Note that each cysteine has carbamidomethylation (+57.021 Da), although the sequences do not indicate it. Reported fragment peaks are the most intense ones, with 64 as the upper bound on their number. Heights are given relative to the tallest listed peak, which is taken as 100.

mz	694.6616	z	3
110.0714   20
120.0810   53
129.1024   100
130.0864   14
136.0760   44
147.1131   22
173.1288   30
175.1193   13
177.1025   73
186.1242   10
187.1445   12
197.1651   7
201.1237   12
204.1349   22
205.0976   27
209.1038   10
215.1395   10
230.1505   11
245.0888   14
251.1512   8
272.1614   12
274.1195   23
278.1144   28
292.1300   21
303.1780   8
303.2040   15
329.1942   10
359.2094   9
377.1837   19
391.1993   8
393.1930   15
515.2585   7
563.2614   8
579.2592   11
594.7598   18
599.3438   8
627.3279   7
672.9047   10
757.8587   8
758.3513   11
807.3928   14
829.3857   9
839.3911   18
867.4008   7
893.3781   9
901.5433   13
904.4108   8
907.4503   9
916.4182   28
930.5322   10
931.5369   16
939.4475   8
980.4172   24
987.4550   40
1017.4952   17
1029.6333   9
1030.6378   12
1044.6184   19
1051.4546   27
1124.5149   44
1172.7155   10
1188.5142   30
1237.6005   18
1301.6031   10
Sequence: GFSIYNVIHASANEADAM(+15.99)R
Estimated probability: 99%
Modified residues: oxidation on M18 | Calculated monoisotopic mass: 2080.9636 Da | Bond coverage: 12 of 18 | Precursor neutral mass: 2080.963 Da
Explained peaks: {"y1": 175.1193, "y3": 393.1930, "y5": 579.2592, "y8": 893.3781, "y9": 980.4172, "y10": 1051.4546, "y11": 1188.5142, "y11(2+)": 594.7598, "y12": 1301.6031, "y14(2+)": 757.8587, "y15(2+)": 839.3911, "y17(2+)": 939.4475, "b2": 205.0976, "b3": 292.1300, "y3-64": 329.1942, "y5-64": 515.2585, "y7-64": 758.3513, "y8-64": 829.3857, "y9-64": 916.4182, "y10-64": 987.4550, "y11-64": 1124.5149, "y12-64": 1237.6005, "y15-64(2+)": 807.3928, "y17-64(2+)": 907.4503, "b3-18": 274.1195, "a2": 177.1025, "internal YNV": 377.1837, "internal IYN": 391.1993, "immonium H": 110.0714, "immonium F": 120.0810, "immonium Y": 136.0760}

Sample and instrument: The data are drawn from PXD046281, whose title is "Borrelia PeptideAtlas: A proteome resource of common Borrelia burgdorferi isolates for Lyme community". The biological source of the sample is Borreliella burgdorferi. Experimental condition: run type: fraction series; strain: B31-5A4; extract: total proteome, high pH reversed-phase fractionation; fraction: fraction 8.